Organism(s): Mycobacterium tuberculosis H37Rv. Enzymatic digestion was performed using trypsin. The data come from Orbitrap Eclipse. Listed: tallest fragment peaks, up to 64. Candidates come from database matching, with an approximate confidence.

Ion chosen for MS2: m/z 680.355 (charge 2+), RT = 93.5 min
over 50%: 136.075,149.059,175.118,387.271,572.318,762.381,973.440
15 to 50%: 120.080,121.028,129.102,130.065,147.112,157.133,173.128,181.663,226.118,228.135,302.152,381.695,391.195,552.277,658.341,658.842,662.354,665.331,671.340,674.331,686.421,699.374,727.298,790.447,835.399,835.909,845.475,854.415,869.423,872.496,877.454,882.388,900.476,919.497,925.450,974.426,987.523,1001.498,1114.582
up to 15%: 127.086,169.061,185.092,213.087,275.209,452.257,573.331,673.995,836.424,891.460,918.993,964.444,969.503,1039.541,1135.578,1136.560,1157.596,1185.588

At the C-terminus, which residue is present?
R, arginine.

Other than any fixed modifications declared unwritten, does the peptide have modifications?
No, there is none to report.

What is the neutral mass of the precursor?
1358.695 Da, where the mass equals 2 times (m/z − 1.00728).

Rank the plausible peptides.
TDRDWLADIVR
Probability correct: 0.99
Alternative assignments: none

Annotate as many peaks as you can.
175.118 y1, 387.271 y3, 572.318 y9^2, 573.331 y5, 671.340 p-H2O^2, 686.421 y6, 872.496 y7, 969.503 y8-H2O, 973.440 b8, 987.523 y8, 1157.596 a10, 1185.588 b10

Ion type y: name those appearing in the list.
y1, y3, y5, y6, y7, y8 and y9.

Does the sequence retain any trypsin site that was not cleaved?
Yes, 1; the enzyme did not cut after R3.

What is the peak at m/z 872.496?
The peak at m/z 872.496 is y7: the last 7 residues (WLADIVR), charge 1+.